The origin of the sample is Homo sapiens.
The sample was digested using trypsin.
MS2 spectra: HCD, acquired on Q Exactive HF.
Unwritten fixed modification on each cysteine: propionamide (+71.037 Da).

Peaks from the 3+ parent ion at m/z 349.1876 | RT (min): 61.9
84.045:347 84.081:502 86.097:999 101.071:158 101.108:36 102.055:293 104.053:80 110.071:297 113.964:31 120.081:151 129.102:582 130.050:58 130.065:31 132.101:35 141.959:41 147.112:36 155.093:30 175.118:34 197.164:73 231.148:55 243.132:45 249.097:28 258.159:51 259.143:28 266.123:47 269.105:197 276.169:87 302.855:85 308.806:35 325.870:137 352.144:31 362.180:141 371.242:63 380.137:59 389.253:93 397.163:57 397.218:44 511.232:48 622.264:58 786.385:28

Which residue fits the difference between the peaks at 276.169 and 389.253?
A gap of 113.084 fits leucine or isoleucine (L/I), residue mass 113.084.

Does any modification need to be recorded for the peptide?
None.

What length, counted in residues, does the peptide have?
The peptide is 8 residues long.

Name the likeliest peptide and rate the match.
KFLEMHQL
Estimated confidence: confident

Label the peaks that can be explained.
y1+ at 132.10, y3+ at 397.22, b2+ at 276.17, b3+ at 389.25, y2-NH3+ at 243.13, y4-NH3+ at 511.23, b2-H2O+ at 258.16, b2-NH3+ at 259.14, b3-H2O+ at 371.24, a1+ at 101.11, int(MHQ) at 397.16, imm(E-H2O) at 84.05, imm(K-NH3) at 84.08, imm(L/I) at 86.10, imm(Q) at 101.07, imm(E) at 102.06, imm(M) at 104.05, imm(H) at 110.07, imm(F) at 120.08

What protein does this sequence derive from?
Phosphoserine aminotransferase (PSAT1, Q9Y617), residues 363 to 370.

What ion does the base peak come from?
Assignment for m/z 86.097: imm(L/I), i.e. the immonium ion of leucine or isoleucine.

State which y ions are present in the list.
y1 and y3.